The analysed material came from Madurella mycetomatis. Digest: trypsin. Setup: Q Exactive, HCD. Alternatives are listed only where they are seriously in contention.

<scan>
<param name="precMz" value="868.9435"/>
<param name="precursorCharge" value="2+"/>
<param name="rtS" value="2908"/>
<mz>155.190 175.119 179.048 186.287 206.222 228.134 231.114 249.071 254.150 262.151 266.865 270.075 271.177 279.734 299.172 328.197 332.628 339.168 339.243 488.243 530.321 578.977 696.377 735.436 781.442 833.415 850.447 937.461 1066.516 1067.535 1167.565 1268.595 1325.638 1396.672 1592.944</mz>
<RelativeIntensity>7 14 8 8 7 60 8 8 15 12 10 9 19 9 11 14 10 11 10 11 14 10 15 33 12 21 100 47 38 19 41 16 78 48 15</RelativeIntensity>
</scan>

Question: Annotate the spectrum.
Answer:
y1	175.119
b3	228.134
y2	262.151
y6	696.377
y8-NH3	833.415
y8	850.447
y9	937.461
y10	1066.516
y11	1167.565
y12	1268.595
y13	1325.638
y14	1396.672

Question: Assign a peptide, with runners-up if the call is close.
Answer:
1. GGLLAGTTESPGTSFVSR: high